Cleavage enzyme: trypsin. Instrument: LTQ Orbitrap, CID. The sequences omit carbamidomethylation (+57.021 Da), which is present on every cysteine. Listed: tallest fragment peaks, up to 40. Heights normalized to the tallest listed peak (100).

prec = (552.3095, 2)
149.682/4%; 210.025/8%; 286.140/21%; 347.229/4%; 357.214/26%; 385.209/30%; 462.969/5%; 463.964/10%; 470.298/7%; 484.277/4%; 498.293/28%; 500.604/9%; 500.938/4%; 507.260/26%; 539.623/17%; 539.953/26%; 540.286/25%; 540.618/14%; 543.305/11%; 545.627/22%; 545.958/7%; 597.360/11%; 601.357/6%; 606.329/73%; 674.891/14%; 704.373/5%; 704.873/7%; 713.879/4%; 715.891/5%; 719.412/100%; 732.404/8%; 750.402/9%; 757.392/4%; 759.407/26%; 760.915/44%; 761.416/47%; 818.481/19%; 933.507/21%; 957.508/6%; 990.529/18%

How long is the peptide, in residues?
10 residues.

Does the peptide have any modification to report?
No, none to report.

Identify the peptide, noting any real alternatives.
IGDVIVCTVK
Conf.: confident
Competing matches: none close

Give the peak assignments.
286.140 -> b3, 347.229 -> y3, 357.214 -> a4, 385.209 -> b4, 470.298 -> a5, 498.293 -> b5, 507.260 -> y4, 543.305 -> prec-H2O²⁺, 597.360 -> b6, 606.329 -> y5, 719.412 -> y6, 757.392 -> b7, 818.481 -> y7, 933.507 -> y8, 957.508 -> b9, 990.529 -> y9

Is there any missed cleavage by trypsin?
Zero missed sites.

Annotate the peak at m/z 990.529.
The m/z 990.529 peak is y9, meaning the last 9 residues (GDVIVCTVK), charge 1+.

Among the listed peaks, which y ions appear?
y3, y4, y5, y6, y7, y8 and y9.